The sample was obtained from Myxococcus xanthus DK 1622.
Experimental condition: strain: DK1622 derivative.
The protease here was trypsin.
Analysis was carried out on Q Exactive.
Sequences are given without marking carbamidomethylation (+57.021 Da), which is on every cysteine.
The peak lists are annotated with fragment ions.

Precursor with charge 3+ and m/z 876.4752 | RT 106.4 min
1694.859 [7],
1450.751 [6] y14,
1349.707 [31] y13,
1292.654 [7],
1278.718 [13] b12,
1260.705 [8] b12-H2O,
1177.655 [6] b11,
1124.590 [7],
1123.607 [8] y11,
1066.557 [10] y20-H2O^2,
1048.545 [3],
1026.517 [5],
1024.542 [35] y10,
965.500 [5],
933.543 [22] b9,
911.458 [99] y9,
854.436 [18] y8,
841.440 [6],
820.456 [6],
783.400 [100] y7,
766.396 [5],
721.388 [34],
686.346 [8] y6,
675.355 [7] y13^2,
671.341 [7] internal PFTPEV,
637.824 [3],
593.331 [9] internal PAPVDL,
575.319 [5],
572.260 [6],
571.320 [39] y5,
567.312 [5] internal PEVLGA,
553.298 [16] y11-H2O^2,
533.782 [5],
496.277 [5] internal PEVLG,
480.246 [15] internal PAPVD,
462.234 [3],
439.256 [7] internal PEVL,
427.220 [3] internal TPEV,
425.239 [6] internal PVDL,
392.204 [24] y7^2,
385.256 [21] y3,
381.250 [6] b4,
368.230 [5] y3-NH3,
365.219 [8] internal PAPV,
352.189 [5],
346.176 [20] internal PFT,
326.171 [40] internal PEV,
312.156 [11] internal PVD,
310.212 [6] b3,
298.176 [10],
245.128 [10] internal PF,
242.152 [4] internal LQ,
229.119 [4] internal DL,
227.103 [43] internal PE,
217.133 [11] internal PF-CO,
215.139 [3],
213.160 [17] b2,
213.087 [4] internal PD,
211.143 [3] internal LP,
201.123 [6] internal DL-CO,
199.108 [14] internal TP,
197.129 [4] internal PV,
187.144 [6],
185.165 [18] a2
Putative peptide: VLPAPVDLQPFTPEVLGAPDGEPLR (confidence 98%)
Precursor error: +1.2 ppm; Cleavages seen: 14 of 24; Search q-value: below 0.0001; Protein match: Glycosyl transferase, group 1 (MXAN_2992, Q1D822); Residues: 141-165; Precursor neutral mass: 2626.404 Da; Residues the ladder does not order: V1-L2, P5-Q9, P10-F11, P13-E14, G21-E22, P23-R25